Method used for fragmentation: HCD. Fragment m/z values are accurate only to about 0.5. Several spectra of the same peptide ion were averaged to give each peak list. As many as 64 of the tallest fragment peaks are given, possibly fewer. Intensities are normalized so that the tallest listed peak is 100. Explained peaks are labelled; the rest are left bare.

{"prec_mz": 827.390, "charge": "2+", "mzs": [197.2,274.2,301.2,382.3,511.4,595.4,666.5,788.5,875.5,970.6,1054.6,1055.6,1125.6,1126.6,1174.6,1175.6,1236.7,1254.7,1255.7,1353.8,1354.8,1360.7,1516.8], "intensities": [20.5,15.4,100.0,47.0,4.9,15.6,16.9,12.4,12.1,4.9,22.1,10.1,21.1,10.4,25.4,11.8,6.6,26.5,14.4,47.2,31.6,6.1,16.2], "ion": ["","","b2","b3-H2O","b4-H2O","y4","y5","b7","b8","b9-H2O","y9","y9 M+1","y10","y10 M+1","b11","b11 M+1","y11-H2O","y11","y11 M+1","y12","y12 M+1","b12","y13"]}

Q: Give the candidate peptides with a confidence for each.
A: HYVEAGMSLADWFK
Confidence: 99%

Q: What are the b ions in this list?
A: b2, b7, b8, b11 and b12.

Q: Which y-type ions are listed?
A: y4, y5, y9, y10, y11, y12 and y13.

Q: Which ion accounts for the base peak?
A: The annotation at m/z 301.2 is b2, which stands for the first 2 residues (HY), charge 1+.

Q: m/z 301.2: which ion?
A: m/z 301.2 is labelled b2, which refers to the first 2 residues (HY), charge 1+.